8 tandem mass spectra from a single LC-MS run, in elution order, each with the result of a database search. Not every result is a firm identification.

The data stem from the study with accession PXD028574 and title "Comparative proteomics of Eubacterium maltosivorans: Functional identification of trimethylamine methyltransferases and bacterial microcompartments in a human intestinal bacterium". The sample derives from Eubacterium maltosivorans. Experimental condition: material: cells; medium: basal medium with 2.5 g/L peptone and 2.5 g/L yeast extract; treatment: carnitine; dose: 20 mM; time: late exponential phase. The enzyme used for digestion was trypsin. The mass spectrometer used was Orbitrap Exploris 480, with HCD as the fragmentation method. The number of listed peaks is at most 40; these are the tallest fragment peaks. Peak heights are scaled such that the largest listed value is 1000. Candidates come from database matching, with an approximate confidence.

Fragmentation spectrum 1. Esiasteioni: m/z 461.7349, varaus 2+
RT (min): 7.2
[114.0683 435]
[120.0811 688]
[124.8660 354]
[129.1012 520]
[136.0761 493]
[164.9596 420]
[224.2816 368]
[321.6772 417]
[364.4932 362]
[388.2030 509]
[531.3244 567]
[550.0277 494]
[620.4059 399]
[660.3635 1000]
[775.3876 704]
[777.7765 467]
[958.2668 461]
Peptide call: FDEIKDR
Assignment confidence: 95%
Mods: none | Chemical formula: C40H63N11O14 | Monoisotopic mass: 921.4556 Da | Order not fixed by the main ion series: I4-R7
Peak assignments:
531.3244 → y4
660.3635 → y5
775.3876 → y6
388.2030 → y6^2
321.6772 → y5-18^2
120.0811 → imm. F

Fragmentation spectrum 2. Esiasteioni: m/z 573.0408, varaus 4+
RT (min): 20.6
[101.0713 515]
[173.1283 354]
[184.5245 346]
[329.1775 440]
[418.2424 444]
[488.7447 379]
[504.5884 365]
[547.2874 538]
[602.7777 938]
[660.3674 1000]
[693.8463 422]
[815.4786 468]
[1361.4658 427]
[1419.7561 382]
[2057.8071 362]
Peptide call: VNSMHHQGIAELSPQLEATAR
Assignment confidence: 60%
Peak assignments:
418.2424 → y4
547.2874 → y5
660.3674 → y6
602.7777 → b11^2
693.8463 → b13-18^2
101.0713 → imm. Q

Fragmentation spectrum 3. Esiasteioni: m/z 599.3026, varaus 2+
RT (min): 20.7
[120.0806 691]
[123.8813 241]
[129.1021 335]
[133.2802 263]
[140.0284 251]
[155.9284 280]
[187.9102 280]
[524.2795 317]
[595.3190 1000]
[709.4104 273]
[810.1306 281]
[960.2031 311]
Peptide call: FGNGNIAFTTR
Assignment confidence: 60%
Peak assignments:
524.2795 → y4
595.3190 → y5
120.0806 → imm. F

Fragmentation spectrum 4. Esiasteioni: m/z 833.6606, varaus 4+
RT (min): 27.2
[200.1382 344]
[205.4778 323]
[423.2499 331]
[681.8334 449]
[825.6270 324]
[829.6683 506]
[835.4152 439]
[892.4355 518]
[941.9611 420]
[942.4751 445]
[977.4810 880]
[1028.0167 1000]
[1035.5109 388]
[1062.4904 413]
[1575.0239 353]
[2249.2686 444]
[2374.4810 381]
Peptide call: KSQVFSTAADNQTAVDIHVLQGEREMASGNK
Assignment confidence: 60%
Peak assignments:
892.4355 → y8
941.9611 → y17^2
977.4810 → y18^2
1028.0167 → y19^2
1035.5109 → b10

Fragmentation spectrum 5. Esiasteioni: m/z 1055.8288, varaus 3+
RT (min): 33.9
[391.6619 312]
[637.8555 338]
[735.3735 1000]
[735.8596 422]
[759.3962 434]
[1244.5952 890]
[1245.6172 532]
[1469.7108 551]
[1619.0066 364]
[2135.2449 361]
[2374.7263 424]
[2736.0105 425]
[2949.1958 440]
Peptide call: GGFGGQIATSWEVENYPGAPADTTGPSLTER
Assignment confidence: 60%
Peak assignments:
759.3962 → y7
1244.5952 → y12
1469.7108 → y15
735.3735 → y15^2

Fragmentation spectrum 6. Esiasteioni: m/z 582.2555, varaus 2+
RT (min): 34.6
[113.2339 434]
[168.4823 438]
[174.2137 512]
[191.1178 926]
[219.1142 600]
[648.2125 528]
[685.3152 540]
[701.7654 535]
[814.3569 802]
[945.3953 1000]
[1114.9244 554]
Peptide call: AFMEMFMTR
Assignment confidence: 90%
Mods: none | Chemical formula: C51H78N12O13S3 | Monoisotopic mass: 1162.4973 Da | Order not fixed by the main ion series: A1-F2, M5-R9
Peak assignments:
685.3152 → y5
814.3569 → y6
945.3953 → y7
219.1142 → b2
191.1178 → a2

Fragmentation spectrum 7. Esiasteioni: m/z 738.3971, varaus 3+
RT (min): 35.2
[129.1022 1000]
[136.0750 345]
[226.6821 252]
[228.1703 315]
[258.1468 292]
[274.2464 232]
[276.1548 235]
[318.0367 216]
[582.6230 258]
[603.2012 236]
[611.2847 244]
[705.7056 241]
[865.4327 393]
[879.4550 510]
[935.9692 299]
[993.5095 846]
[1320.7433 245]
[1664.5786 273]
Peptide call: VKDLTENEVNALRNILDEK
Assignment confidence: 60%
Peak assignments:
276.1548 → y2
879.4550 → y15^2
993.5095 → y17^2
228.1703 → b2
129.1022 → y1-18
258.1468 → y2-18

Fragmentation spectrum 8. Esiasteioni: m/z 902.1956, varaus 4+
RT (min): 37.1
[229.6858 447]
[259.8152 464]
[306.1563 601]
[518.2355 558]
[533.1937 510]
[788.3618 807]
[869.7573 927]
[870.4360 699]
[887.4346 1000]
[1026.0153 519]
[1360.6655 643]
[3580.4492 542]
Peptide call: TGSLVVAHTEHEMMKLHELYQNGLVNGVPDMR
Assignment confidence: 60%
Peak assignments:
306.1563 → y2
518.2355 → y4
788.3618 → y7
887.4346 → y8